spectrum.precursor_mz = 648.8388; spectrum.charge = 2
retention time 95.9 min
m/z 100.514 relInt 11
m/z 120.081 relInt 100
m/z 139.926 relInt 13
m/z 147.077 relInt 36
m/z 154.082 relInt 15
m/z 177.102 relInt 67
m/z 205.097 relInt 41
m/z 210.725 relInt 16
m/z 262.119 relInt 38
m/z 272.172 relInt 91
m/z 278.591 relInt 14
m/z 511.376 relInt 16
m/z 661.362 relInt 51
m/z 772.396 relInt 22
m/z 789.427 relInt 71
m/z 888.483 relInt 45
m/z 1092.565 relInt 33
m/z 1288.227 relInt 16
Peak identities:
y2 +PR: 272.172
y5 +FLE: 661.362
y6 +Q: 789.427
y7 +V: 888.483
y9 +GF: 1092.565
b2 +GF: 205.097
b3 +G: 262.119
y6-17: 772.396
a2: 177.102
imm F: 120.081
Putative IDs:
1. GFGFVQFLEPR [99%]
Molecular formula: C63H89N15O15
Monoisotopic mass: 1295.6663 Da
Bonds covered: 6 of 10
Measured neutral mass: 1295.663 Da

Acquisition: The study covers Physcomitrium patens and Arabidopsis thaliana. Proteins were cut into peptides with trypsin. Tandem mass spectra were obtained on Q Exactive.